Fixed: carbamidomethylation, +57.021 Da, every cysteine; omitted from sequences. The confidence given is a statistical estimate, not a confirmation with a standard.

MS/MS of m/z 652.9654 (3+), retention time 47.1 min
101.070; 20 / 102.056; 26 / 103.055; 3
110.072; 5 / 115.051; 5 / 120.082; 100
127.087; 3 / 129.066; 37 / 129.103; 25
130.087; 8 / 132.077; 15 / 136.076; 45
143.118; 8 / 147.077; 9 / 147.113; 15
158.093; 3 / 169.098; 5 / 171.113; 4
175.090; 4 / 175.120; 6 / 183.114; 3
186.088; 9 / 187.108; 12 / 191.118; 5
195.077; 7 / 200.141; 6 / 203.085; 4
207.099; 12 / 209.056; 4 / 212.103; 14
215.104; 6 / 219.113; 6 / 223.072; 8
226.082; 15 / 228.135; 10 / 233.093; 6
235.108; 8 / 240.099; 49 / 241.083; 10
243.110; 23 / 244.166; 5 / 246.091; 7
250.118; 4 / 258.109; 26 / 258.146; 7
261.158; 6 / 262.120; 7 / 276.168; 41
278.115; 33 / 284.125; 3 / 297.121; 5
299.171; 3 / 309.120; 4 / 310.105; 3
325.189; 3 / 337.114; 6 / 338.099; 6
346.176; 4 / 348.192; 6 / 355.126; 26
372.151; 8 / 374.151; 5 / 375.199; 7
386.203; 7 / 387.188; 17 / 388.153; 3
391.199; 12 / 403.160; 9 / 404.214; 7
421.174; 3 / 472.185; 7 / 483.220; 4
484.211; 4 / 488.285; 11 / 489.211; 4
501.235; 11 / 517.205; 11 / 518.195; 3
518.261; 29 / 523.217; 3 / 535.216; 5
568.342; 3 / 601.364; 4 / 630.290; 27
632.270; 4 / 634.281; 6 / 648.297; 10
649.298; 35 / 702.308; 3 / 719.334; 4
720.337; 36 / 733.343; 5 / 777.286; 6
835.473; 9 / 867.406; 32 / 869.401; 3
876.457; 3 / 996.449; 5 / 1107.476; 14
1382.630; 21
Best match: EQYNLANQEFAMNQEK [firm]
Theoretical neutral mass: 1955.8683 Da; Cleavages seen: 12 of 15; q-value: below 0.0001; Measured neutral mass: 1955.874 Da
Ions assigned:
101.070 → immonium Q
102.056 → a1
120.082 → immonium F
129.103 → y1-H2O
130.087 → y1-NH3
136.076 → immonium Y
147.113 → y1
158.093 → internal-AN-CO
175.090 → internal-AM-CO
186.088 → internal-AN
191.118 → internal-FA-CO
200.141 → internal-NL-CO
203.085 → internal-AM
219.113 → internal-FA
228.135 → internal-NL
240.099 → b2-H2O
241.083 → b2-NH3
243.110 → internal-NQ
246.091 → internal-MN
250.118 → internal-YN-CO
258.109 → b2
258.146 → y2-H2O
278.115 → internal-YN
299.171 → internal-NLA
372.151 → internal-NQE
374.151 → internal-MNQ
386.203 → y3-H2O
387.188 → y3-NH3
391.199 → internal-YNL
403.160 → b3-H2O
404.214 → y3
421.174 → b3
501.235 → y4-NH3
517.205 → b4-H2O
518.261 → y4
535.216 → b4
630.290 → b5-H2O
632.270 → y5-NH3
648.297 → b5
649.298 → y5
702.308 → b6-NH3
719.334 → b6
720.337 → y6
867.406 → y7
996.449 → y8
1107.476 → y9-NH3

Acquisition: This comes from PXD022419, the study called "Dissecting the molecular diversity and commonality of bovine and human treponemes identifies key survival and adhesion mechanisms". Recorded for this sample: material: cell pellet. Digest: trypsin. Acquired on Q Exactive.